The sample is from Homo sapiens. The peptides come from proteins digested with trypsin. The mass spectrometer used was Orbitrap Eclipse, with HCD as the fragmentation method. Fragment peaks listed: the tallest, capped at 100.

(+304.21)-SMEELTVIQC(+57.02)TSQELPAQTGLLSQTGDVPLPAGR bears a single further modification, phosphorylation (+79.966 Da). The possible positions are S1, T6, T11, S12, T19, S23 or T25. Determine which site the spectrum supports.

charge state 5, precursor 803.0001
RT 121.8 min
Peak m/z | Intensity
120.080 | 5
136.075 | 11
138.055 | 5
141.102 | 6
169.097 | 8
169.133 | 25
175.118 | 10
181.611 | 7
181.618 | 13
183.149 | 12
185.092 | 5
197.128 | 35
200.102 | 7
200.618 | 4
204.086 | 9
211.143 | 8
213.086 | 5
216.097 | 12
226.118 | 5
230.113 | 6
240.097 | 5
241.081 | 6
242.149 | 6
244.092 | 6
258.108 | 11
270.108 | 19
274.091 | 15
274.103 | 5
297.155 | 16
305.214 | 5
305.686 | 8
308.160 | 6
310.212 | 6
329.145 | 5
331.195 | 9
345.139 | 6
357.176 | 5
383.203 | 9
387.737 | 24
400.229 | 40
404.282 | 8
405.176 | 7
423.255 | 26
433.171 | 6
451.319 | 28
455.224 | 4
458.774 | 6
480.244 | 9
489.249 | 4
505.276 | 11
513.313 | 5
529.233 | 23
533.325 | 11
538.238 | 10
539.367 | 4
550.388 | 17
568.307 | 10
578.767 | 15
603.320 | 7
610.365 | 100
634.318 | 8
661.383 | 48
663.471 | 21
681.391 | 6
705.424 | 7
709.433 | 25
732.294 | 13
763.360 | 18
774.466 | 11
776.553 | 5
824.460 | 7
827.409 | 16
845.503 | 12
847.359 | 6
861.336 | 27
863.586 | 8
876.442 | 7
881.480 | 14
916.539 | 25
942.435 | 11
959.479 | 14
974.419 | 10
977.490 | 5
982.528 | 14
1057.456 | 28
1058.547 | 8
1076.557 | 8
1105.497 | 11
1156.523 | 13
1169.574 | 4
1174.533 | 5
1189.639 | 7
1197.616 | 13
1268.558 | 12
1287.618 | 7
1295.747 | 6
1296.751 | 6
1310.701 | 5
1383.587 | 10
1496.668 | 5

Assigned site S1: (+304.21)-S(+79.97)MEELTVIQC(+57.02)TSQELPAQTGLLSQTGDVPLPAGR. A modification at S1 accounts for b(3) at 732.294, b(4) at 861.336 and b(5) at 974.419, whereas one at T6 does not. Modification at S1 explains b(3) at 732.294, b(4) at 861.336 and b(5) at 974.419; modification at T11 does not. Take b(3) at 732.294, b(4) at 861.336 and b(5) at 974.419: this evidence fits S1 and not S12.

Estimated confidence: 99%
Annotated peaks:
  175.118 y(1)
  200.618 y(4)^2
  226.118 int. PAG
  274.103 int. TGD
  297.155 int. PAQ
  305.214 whole tag
  305.686 y(6)^2
  310.212 int. VPL
  345.139 int. SQE
  383.203 y(4)-NH3
  400.229 y(4)
  455.224 int. PAQTG
  505.276 b(2)-H3PO4
  513.313 y(5)
  568.307 int. PAQTGL
  610.365 y(6)
  634.318 b(3)-H3PO4
  709.433 y(7)
  732.294 b(3)
  763.360 b(4)-H3PO4
  824.460 y(8)
  861.336 b(4)
  876.442 b(5)-H3PO4
  881.480 y(9)
  974.419 b(5)
  977.490 b(6)-H3PO4
  982.528 y(10)
  1057.456 b(6)-H2O
  1076.557 b(7)-H3PO4
  1156.523 b(7)-H2O
  1174.533 b(7)
  1189.639 b(8)-H3PO4
  1197.616 y(12)
  1287.618 b(8)
  1310.701 y(13)